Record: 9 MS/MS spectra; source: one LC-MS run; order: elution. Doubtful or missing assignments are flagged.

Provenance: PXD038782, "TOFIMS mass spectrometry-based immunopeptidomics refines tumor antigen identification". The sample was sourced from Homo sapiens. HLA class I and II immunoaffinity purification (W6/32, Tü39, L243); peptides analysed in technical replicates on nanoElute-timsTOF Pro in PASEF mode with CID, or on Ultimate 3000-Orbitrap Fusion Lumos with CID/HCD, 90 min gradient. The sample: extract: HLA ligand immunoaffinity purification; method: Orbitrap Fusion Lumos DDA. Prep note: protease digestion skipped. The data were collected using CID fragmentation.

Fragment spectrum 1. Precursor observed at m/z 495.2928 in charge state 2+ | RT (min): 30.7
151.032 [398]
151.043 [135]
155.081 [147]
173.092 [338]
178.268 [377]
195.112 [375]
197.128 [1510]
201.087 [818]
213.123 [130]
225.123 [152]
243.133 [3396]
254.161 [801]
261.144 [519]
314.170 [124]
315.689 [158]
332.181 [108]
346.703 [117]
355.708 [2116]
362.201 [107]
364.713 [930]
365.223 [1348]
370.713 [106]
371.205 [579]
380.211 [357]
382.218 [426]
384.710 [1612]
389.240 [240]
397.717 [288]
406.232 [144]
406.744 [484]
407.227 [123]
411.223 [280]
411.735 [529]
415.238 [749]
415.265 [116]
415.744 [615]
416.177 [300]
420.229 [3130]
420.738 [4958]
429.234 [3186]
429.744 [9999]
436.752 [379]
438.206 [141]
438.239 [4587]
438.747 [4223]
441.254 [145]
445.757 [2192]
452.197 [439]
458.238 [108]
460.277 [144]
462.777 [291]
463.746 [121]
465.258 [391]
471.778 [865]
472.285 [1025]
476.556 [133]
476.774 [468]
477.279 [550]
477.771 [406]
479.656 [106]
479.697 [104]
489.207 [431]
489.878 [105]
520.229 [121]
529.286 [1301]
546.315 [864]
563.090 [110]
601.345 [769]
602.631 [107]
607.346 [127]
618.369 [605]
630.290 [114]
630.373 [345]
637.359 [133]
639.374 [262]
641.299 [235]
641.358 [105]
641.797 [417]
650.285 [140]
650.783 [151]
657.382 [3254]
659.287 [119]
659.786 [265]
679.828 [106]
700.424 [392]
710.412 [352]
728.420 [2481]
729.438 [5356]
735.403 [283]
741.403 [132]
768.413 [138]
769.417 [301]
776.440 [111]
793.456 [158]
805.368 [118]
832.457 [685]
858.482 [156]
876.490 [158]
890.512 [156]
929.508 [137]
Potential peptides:
  VPRTFKEI | 99%
Backbone bonds with an ion: 6 of 7 | Measured neutral mass: 988.571 Da
Annotated peaks: y2+ at 261.144; y3+ at 389.240; y5+ at 637.359; y6+ at 793.456; y7+ at 890.512; y7++ at 445.757; b2+ at 197.128; b5+ at 601.345; b6+ at 729.438; b6++ at 365.223; b7+ at 858.482; b7++ at 429.744; y2-H2O+ at 243.133; y7-H2O++ at 436.752; b7-H2O++ at 420.738; internal PRTFK at 630.373
Apparently also in the isolation window: RPGAFKAEL, 2+, precursor 494.78. Ions: b2+ at 254.161; y3+ at 332.181; b4+ at 382.218; y4+ at 460.277; b5+ at 529.286; y5+ at 607.346; b6+ at 657.382; b7+ at 728.420; y7+ at 735.403; y8+ at 832.457

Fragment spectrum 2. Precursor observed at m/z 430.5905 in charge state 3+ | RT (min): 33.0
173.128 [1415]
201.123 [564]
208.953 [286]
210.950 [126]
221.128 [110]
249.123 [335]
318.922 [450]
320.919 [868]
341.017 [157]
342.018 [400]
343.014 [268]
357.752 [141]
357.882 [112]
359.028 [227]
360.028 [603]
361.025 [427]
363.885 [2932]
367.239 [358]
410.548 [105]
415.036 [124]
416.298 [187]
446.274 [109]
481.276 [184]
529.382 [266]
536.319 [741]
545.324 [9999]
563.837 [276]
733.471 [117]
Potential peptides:
  SLPTEKFAIRK | 90%
Backbone bonds with an ion: 3 of 10 | Measured neutral mass: 1288.750 Da
Annotated peaks: y3+ at 416.298; y7++ at 446.274; y9++ at 545.324; y9+++ at 363.885; b2+ at 201.123; y9-H2O++ at 536.319; a2+ at 173.128

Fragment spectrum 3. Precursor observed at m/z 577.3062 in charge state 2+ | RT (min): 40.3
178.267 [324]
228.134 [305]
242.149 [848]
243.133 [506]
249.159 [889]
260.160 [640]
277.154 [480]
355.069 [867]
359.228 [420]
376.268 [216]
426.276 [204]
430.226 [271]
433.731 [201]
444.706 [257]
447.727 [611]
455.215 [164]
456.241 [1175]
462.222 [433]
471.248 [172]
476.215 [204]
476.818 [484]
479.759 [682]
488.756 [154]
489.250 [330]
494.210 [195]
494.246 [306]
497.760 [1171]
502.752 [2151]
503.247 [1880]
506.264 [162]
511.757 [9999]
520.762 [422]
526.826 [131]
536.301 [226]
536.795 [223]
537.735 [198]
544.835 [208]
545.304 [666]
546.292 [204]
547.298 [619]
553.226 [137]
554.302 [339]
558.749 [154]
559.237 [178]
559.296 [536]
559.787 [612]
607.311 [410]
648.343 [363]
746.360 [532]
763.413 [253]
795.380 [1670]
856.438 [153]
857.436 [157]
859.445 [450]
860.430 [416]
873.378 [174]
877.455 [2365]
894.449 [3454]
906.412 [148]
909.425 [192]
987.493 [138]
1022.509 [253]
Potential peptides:
  LYNRTM(ox)VQL | 99%
Backbone bonds with an ion: 8 of 8 | Measured neutral mass: 1152.598 Da
Annotated peaks: y2+ at 260.160; y3+ at 359.228; y4+ at 506.264; y5+ at 607.311; y6+ at 763.413; y7+ at 877.455; y8++ at 520.762; b2+ at 277.154; b4+ at 547.298; b5+ at 648.343; b6+ at 795.380; b7+ at 894.449; b7++ at 447.727; b8+ at 1022.509; b8++ at 511.757; y2-H2O+ at 242.149; y2-NH3+ at 243.133; y7-H2O+ at 859.445; y7-NH3+ at 860.430; y7-H2O++ at 430.226; b8-H2O++ at 502.752; b8-NH3++ at 503.247; a2+ at 249.159; precursor-CH4SO++ at 545.304; internal VQ at 228.134; internal TM(ox)VQ at 476.215

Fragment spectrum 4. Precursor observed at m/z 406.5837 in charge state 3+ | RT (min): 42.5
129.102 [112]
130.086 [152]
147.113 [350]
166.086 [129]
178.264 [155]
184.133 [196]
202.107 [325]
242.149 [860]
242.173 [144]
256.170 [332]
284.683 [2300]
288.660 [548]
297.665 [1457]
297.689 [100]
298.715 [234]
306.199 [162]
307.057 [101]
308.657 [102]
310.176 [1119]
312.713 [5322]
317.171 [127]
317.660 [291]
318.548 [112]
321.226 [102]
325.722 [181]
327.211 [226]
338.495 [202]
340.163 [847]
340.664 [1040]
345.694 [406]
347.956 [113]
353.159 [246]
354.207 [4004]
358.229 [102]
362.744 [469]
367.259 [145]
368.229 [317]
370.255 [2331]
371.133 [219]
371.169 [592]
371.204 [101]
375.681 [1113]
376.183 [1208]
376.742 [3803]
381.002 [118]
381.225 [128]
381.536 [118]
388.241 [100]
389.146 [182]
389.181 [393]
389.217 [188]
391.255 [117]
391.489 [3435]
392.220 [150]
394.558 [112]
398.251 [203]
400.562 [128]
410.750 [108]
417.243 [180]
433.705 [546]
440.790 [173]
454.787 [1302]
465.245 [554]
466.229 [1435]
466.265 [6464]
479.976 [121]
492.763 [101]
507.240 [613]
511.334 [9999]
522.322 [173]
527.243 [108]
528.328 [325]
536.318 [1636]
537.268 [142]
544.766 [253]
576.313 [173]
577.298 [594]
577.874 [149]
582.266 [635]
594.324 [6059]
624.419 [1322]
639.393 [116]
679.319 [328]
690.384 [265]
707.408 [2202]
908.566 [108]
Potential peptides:
  RVAAILQGVYK | 99%
Backbone bonds with an ion: 7 of 10 | Measured neutral mass: 1216.729 Da
Annotated peaks: y1+ at 147.113; y2+ at 310.176; y4+ at 466.265; y5+ at 594.324; y5++ at 297.665; y6+ at 707.408; y6++ at 354.207; y7++ at 410.750; b3+ at 327.211; b4+ at 398.251; b5+ at 511.334; b5++ at 256.170; b6+ at 624.419; b6++ at 312.713; b7++ at 376.742; b9+ at 908.566; b9++ at 454.787; b10++ at 536.318; y1-H2O+ at 129.102; y1-NH3+ at 130.086; y3-NH3+ at 392.220; y5-NH3+ at 577.298; y6-NH3+ at 690.384; y6-NH3++ at 345.694; b4-NH3+ at 381.225; b7-NH3++ at 368.229; a4+ at 370.255; internal LQ at 242.149

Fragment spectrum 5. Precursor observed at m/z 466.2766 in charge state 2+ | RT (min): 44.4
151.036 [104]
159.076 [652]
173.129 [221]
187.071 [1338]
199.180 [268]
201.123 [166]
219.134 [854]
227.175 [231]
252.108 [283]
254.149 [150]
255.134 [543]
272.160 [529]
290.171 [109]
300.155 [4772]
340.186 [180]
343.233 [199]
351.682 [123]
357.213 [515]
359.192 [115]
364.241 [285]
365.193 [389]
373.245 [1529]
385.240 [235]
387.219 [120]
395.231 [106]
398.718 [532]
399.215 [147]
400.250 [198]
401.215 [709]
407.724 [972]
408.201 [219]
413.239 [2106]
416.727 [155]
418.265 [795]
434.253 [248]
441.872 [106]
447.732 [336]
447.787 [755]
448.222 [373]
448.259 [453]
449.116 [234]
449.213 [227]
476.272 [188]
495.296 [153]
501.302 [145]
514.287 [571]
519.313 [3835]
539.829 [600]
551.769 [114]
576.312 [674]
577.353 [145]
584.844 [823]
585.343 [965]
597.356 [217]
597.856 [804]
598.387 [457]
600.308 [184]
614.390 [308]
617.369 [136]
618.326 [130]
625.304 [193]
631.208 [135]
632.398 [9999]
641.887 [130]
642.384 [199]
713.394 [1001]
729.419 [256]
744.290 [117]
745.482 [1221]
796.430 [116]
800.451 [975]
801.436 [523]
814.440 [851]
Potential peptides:
  DAIITKASI | 99%
Backbone bonds with an ion: 7 of 8 | Measured neutral mass: 930.539 Da
Annotated peaks: y2+ at 219.134; y3+ at 290.171; y4+ at 418.265; y5+ at 519.313; y6+ at 632.398; y7+ at 745.482; y7++ at 373.245; b2+ at 187.071; b3+ at 300.155; b4+ at 413.239; b5+ at 514.287; b6+ at 642.384; b7++ at 357.213; b8+ at 800.451; y2-H2O+ at 201.123; y5-H2O+ at 501.302; y6-H2O+ at 614.390; y7-H2O++ at 364.241; b4-H2O+ at 395.231; a2+ at 159.076; a3+ at 272.160; internal II-CO at 199.180; internal II at 227.175; internal ITK at 343.233
Apparently also in the isolation window: DALRSGLTV, 2+, precursor 466.26. Ions: y5+ at 476.272; b6+ at 600.308; b7+ at 713.394; b8+ at 814.440

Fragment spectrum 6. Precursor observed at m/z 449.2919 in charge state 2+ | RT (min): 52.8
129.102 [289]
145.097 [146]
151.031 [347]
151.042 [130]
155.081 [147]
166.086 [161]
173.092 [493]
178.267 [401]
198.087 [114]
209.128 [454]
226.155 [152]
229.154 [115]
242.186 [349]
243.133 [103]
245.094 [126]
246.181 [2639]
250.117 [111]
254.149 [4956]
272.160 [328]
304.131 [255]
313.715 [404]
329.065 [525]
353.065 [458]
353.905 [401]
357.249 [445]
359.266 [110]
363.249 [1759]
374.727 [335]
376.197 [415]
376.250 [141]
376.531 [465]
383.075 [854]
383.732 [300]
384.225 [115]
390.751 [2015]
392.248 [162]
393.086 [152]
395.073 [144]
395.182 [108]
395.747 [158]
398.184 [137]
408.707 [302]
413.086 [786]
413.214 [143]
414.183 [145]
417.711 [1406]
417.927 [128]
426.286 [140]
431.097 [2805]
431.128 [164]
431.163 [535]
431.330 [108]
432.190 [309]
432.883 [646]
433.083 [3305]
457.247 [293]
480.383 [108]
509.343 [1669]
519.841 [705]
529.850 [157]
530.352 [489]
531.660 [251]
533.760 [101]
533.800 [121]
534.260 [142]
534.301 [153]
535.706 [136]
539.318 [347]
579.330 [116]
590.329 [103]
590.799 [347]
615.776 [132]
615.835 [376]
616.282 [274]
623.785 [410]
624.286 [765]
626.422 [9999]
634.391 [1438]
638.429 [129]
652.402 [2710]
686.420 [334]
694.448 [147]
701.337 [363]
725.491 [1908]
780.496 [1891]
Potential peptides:
  ATVPGLLKV | 98%
Backbone bonds with an ion: 5 of 8 | Measured neutral mass: 896.569 Da
Annotated peaks: y2+ at 246.181; y3+ at 359.266; y6+ at 626.422; y6++ at 313.715; y7+ at 725.491; y7++ at 363.249; b2+ at 173.092; b3+ at 272.160; b6+ at 539.318; b7+ at 652.402; b8+ at 780.496; b8++ at 390.751; y2-NH3+ at 229.154; b2-H2O+ at 155.081; b3-H2O+ at 254.149; b7-H2O+ at 634.391; a2+ at 145.097; internal LK at 242.186; internal PGLLK at 509.343

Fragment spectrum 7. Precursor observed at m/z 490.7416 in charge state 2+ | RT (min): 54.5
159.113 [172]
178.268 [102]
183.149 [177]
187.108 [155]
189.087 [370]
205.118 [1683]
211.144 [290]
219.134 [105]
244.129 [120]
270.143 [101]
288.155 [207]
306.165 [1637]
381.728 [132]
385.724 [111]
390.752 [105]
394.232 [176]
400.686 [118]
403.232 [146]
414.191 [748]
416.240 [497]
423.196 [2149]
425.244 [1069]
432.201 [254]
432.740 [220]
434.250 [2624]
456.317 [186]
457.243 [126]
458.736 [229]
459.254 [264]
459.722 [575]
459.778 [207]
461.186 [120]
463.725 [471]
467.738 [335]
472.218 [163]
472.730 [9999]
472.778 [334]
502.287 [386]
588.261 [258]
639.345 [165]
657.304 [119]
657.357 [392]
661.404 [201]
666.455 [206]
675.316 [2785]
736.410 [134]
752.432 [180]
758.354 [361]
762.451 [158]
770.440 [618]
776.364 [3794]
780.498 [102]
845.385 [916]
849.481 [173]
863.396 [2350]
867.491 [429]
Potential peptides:
  FPM(ox)SPVTSV | 99%
Backbone bonds with an ion: 4 of 8 | Measured neutral mass: 979.469 Da
Annotated peaks: y2+ at 205.118; y3+ at 306.165; y5+ at 502.287; b6+ at 675.316; b7+ at 776.364; b8+ at 863.396; y2-H2O+ at 187.108; y3-H2O+ at 288.155; b4-H2O+ at 461.186; b6-H2O+ at 657.304; b7-H2O+ at 758.354; b8-H2O+ at 845.385

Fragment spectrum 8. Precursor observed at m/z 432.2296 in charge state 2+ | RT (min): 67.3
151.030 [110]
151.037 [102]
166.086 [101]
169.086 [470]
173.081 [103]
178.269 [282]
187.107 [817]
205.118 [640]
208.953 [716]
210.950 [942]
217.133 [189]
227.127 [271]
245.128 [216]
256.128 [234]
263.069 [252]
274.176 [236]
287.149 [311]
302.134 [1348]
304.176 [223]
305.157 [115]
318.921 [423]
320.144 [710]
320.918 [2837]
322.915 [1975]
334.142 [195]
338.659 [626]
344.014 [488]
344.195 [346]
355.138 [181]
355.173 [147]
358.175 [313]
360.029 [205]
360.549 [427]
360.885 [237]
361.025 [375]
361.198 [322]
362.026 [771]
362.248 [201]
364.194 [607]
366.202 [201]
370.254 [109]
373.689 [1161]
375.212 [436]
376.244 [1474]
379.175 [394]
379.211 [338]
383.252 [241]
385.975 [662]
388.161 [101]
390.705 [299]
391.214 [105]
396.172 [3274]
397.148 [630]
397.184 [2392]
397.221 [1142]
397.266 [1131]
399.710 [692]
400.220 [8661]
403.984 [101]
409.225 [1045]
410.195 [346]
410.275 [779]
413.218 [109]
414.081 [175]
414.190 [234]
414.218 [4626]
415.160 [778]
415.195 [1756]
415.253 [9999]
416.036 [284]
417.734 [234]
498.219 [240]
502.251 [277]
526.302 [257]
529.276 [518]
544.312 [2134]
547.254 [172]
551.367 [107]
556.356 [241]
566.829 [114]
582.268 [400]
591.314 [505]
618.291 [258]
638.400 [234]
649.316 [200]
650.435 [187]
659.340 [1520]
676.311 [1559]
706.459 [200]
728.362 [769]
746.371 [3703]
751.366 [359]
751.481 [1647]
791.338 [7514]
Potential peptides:
  VPFSLDSV | 90%
Backbone bonds with an ion: 4 of 7 | Measured neutral mass: 862.445 Da
Annotated peaks: y2+ at 205.118; y3+ at 320.144; b3+ at 344.195; b5+ at 544.312; b6+ at 659.340; b7+ at 746.371; y2-H2O+ at 187.107; y3-H2O+ at 302.134; y5-H2O+ at 502.251; y6-H2O+ at 649.316; b4-H2O+ at 413.218; b5-H2O+ at 526.302; b7-H2O+ at 728.362

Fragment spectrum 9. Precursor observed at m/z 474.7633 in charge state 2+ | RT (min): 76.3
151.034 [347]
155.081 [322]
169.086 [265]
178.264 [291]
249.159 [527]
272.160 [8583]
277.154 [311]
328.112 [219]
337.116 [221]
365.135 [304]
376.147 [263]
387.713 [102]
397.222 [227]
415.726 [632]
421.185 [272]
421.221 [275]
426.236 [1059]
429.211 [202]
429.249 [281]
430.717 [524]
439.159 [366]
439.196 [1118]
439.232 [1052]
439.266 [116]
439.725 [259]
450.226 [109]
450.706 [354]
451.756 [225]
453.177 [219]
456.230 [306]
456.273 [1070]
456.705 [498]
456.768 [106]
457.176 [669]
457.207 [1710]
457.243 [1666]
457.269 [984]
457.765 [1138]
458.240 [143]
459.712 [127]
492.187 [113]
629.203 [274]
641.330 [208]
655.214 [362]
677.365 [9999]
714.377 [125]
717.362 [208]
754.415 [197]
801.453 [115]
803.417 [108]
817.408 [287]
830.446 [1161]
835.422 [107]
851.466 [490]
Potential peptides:
  LPFYGVPGV | 75%
Measured neutral mass: 947.512 Da
Annotated peaks: y3+ at 272.160; y8+ at 835.422; b6+ at 677.365; internal PG at 155.081